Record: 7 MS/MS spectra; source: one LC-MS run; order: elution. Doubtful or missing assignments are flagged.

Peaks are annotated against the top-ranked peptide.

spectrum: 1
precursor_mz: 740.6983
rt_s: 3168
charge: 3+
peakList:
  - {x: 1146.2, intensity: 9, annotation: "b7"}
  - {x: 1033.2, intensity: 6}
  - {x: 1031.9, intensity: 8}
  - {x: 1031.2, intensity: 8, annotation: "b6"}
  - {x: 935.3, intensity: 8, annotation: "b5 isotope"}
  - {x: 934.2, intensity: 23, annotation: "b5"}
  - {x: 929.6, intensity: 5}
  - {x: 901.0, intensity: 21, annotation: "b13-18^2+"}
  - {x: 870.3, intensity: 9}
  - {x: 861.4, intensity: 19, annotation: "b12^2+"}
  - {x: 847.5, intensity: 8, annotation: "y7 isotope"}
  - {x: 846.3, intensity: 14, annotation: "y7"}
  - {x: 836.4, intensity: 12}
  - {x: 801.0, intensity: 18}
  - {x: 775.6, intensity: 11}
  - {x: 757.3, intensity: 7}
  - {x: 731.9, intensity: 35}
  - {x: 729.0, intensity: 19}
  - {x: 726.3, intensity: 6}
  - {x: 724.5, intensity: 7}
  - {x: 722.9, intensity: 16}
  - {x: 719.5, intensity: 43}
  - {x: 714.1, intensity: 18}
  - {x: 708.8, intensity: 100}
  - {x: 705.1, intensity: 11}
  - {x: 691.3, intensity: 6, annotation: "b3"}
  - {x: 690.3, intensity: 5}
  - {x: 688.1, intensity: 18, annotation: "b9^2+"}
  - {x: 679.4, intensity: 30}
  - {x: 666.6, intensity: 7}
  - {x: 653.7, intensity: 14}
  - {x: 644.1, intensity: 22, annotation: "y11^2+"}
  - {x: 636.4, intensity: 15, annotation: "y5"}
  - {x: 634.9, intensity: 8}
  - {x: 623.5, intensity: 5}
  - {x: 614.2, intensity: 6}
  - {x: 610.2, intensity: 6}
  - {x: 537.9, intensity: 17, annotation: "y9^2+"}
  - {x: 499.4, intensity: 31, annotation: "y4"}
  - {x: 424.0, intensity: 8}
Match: [TMT6plex]-QWM[Oxidation]ENPN[Deamidated]NNPIHPNLR, 50%; [TMT6plex]-QWM[Oxidation]ENPNNN[Deamidated]PIHPNLR, 10%; [TMT6plex]-QWM[Oxidation]ENPNN[Deamidated]NPIHPNLR, 5%
Localization is not certain.

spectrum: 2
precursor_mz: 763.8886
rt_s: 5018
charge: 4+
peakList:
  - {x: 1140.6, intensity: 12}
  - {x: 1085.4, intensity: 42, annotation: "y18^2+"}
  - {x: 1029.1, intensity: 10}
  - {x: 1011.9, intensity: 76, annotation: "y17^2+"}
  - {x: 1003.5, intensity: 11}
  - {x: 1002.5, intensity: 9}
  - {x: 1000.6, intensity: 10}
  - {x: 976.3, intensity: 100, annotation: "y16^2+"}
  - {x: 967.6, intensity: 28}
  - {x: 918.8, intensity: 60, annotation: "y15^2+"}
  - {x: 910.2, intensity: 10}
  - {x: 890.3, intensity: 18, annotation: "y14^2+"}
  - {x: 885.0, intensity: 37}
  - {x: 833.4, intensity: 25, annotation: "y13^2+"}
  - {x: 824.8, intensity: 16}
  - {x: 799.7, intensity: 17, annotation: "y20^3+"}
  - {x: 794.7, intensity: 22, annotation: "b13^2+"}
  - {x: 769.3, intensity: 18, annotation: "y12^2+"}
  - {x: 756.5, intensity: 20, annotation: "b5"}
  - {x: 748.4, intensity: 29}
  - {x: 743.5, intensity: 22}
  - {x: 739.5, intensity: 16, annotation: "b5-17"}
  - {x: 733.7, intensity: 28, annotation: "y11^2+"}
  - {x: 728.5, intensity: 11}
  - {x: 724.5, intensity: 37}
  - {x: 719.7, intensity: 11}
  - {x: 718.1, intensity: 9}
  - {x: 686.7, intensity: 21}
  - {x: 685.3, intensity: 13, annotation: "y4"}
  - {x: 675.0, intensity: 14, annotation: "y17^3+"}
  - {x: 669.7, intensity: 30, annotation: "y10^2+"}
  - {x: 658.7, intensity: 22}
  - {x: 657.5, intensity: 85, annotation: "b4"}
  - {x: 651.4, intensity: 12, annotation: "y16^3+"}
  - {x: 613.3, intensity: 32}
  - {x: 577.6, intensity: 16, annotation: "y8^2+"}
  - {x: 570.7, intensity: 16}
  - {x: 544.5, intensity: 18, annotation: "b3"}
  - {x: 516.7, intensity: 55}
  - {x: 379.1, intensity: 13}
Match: [TMT6plex]-ENALVQM[Oxidation]ADGNQAQLAMSHLN[Deamidated]GHK[TMT6plex], 95%
Calculated mass: 3051.5272 Da; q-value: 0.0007; Stretches of unproven order: E1-A3, L15-A16, M17-L20, N21-K24

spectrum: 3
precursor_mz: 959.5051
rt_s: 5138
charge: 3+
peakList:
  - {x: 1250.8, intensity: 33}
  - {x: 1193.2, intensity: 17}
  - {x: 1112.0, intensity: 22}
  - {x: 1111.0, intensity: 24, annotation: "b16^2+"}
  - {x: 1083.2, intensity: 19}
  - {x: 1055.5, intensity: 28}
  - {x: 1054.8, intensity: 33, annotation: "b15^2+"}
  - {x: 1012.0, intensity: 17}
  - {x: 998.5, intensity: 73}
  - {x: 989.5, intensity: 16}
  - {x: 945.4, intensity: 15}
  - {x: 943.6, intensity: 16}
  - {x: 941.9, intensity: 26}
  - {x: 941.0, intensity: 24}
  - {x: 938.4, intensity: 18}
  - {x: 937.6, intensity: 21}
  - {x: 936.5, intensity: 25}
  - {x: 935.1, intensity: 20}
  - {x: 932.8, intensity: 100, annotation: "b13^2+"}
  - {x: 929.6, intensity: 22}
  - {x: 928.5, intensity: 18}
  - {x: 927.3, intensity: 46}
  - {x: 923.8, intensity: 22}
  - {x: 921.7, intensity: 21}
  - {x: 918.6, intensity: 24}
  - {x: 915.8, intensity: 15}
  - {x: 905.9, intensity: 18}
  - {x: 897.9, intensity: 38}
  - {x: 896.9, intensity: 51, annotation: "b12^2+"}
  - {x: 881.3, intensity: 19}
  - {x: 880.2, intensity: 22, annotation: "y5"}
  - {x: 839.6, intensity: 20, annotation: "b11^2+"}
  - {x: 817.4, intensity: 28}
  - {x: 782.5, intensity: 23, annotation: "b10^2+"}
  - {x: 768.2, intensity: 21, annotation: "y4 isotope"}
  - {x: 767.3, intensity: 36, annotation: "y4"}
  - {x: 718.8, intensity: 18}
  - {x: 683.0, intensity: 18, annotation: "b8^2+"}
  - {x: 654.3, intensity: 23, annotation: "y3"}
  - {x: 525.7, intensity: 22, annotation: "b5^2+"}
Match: [TMT6plex]-K[TMT6plex]GQYDGQEAQNDAMILYDK[TMT6plex] at M+2, 95%
Calculated mass: 2873.4838 Da; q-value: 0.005; Stretches of unproven order: K1-D5, G6-E8, A9-Q10, Y17-K19

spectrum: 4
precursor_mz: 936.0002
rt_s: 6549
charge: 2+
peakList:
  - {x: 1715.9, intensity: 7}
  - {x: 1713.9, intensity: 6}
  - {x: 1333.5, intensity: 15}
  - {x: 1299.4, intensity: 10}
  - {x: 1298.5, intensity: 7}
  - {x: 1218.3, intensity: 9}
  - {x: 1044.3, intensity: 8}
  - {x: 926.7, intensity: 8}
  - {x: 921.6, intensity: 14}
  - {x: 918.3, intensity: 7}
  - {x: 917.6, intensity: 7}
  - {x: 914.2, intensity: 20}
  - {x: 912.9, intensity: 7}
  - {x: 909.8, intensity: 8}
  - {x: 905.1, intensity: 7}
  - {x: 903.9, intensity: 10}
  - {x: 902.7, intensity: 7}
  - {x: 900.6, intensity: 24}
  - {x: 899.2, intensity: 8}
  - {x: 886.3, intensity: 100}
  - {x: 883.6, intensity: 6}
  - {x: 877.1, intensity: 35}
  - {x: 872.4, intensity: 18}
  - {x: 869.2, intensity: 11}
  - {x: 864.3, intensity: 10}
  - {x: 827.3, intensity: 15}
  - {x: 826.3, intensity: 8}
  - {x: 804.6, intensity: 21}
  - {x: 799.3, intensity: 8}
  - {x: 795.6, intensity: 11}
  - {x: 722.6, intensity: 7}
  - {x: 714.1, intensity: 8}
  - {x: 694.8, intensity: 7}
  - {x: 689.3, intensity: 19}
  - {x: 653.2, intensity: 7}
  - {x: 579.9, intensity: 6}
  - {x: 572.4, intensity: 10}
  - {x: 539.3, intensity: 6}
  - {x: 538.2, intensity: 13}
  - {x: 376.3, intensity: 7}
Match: no peptide assigned

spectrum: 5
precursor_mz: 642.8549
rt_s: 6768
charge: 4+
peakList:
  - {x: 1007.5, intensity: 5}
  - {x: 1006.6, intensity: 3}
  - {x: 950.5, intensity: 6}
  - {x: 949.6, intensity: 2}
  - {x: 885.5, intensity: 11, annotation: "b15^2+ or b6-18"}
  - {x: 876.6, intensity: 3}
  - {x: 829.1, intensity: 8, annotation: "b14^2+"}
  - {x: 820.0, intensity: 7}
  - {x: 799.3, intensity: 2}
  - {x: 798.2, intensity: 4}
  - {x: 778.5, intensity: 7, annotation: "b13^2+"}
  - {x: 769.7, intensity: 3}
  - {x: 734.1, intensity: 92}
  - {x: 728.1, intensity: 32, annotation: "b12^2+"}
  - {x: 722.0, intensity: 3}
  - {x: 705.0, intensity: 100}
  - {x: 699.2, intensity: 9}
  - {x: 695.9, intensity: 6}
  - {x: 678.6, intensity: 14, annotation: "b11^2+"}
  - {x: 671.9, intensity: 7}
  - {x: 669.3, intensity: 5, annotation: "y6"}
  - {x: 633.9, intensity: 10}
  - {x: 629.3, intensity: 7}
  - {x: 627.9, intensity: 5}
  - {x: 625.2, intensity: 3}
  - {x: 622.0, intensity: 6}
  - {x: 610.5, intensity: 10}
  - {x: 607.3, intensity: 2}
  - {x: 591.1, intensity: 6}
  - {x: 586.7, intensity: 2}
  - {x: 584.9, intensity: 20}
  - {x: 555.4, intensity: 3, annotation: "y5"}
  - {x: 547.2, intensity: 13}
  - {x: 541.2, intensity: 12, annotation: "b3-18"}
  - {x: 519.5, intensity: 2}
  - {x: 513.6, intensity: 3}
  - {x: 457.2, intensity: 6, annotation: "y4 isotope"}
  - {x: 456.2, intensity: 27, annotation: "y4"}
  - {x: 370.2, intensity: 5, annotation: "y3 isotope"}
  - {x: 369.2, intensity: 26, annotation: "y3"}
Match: [TMT6plex]-DTLTSRPAQGVVTTLENVSPPR at M+1, 85%
Calculated mass: 2566.3918 Da; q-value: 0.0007; Stretches of unproven order: D1-V11, L15-E16, P20-R22

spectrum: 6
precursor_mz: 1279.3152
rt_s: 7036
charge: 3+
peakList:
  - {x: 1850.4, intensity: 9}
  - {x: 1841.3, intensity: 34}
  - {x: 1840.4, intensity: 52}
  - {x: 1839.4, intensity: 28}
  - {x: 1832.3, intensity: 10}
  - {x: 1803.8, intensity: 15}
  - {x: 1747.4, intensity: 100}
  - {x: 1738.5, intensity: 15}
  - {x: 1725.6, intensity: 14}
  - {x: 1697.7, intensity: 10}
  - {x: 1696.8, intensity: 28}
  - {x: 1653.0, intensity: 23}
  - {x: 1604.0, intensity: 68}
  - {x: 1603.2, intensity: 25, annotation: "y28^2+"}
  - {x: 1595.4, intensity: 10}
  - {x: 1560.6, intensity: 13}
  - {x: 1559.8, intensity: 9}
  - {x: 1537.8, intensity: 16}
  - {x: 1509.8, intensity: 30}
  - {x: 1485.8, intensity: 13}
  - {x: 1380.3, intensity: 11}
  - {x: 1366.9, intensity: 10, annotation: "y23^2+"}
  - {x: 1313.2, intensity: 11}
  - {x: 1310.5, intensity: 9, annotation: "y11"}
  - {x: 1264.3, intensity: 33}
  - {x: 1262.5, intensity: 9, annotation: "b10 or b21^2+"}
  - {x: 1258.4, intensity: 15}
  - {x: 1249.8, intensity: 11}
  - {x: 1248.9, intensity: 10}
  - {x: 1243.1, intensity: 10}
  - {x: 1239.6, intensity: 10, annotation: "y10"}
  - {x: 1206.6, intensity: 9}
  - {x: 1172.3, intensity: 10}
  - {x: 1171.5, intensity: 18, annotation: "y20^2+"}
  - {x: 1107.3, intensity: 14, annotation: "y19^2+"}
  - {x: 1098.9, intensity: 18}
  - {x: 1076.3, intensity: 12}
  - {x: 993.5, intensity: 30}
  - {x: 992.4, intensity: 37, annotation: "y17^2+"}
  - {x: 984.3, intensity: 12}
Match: [TMT6plex]-ITSVSTGNLC[Carbamidomethyl]TEEQTPPPRPEAYPIPTQTYTR at M+2, 85%
Calculated mass: 3832.9145 Da; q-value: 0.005; Stretches of unproven order: I1-V4, S5-L9, C10-E12, Q14-T15, P16-E21, Y23-R32

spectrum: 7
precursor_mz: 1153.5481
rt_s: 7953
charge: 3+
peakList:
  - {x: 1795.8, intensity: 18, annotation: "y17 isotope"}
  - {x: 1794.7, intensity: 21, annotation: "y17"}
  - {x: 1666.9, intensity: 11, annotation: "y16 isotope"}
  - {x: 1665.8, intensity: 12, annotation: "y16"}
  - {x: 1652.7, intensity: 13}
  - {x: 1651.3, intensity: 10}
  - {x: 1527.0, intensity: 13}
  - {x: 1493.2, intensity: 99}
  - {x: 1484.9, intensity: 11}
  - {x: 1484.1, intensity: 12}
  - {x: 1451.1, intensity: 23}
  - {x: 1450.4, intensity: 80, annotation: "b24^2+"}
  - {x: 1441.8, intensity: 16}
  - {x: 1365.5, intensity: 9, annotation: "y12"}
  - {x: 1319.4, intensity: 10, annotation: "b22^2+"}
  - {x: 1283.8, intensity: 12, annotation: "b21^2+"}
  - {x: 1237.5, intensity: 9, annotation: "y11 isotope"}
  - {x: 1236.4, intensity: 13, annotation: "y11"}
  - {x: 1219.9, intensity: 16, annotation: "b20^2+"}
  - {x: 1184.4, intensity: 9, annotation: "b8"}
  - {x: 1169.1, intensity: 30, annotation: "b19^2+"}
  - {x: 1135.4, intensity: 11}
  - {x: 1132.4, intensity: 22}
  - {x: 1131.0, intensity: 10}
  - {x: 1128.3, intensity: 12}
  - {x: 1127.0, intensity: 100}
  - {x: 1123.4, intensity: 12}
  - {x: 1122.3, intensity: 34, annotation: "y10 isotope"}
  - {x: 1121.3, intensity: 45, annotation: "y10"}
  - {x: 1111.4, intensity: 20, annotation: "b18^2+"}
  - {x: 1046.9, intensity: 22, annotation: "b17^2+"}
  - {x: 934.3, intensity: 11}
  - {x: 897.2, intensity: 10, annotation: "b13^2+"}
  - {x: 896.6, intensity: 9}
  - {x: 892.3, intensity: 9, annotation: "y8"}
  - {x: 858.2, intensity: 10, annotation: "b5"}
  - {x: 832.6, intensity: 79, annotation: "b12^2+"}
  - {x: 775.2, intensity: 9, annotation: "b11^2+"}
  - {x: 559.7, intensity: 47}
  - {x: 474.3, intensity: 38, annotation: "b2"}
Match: [TMT6plex]-EDIRDNIVSYNDEGGGEEDTQAFDIGTLR at M+1, 90%
Calculated mass: 3456.6120 Da; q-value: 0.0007; Stretches of unproven order: E1-D2, I3-D5, N6-V8, S9-N11, G14-E17, F23-D24, I25-R29

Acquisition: Sample source (organism): Homo sapiens. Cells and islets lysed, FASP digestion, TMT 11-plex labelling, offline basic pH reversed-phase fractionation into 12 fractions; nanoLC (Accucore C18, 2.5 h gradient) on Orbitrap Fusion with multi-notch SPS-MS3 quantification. Digested with trypsin. Fragment spectra were generated by CID and measured on Orbitrap Fusion. Fragment m/z values are accurate only to about 0.5.